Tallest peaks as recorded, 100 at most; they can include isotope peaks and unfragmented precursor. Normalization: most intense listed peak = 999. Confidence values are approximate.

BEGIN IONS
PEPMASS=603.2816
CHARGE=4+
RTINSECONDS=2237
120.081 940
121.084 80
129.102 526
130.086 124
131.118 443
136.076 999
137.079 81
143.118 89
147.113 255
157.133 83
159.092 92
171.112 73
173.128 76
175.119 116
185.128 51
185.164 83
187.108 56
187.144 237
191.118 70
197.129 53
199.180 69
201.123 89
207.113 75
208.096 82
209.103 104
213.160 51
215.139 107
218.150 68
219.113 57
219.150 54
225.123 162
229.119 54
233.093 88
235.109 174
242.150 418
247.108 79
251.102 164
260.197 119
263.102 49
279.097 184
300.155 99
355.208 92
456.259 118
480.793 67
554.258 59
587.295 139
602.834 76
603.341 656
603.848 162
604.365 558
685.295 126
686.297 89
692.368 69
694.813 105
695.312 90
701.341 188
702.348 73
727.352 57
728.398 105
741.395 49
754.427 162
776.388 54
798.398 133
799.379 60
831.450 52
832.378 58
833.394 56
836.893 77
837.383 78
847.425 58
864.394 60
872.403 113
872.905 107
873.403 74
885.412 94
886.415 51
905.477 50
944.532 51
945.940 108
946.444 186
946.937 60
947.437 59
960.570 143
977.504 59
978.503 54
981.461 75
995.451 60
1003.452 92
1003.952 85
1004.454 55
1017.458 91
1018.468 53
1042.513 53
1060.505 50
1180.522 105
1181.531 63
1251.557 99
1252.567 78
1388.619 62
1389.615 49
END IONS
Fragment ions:
- y1, 147.113
- y2, 218.150
- y3, 355.208
- y4, 456.259
- y5, 587.295
- y6, 701.341
- y7, 832.378
- y9, 1017.458
- y10, 1180.522
- y11, 1251.557
- y12, 1388.619
- y12 2+, 694.813
- y15 2+, 836.893
- y16 2+, 872.403
- y17 2+, 945.940
- y18 2+, 1003.452
- b2, 242.150
- y1-H2O, 129.102
- y1-NH3, 130.086
- y2-NH3, 201.123
- b2-NH3, 225.123
- internal GI-CO, 143.118
- internal GI, 171.112
- internal FA-CO, 191.118
- internal AY-CO, 207.113
- internal HA, 209.103
- internal FA, 219.113
- internal AY, 235.109
- internal YD-CO, 251.102
- internal DF, 263.102
- internal YD, 279.097
- immonium F, 120.081
- immonium Y, 136.076
- immonium F isotope, 121.084
- immonium Y isotope, 137.079
- y12 2+ isotope, 695.312
- y6 isotope, 702.348
- y16 2+ isotope, 872.905
- y16 2+ 2nd isotope, 873.403
- y17 2+ isotope, 946.444
- y17 2+ 2nd isotope, 946.937
- y17 2+ 3rd isotope, 947.437
- y18 2+ isotope, 1003.952
- y18 2+ 2nd isotope, 1004.454
- y9 isotope, 1018.468
- y10 isotope, 1181.531
- y11 isotope, 1252.567
- y12 isotope, 1389.615
Peptide call: LQYDFANGIHAYANMNMTHAK (99%)
Monoisotopic mass: 2409.0994 Da
Precursor mass error: -0.9 ppm
Intensity explained: 56%
Residues whose order the peaks leave open: L1-Q2, N7-I9, A13-N14

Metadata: The proteins had been digested by trypsin. The instrument in this experiment was Q Exactive HF; ions were fragmented by HCD.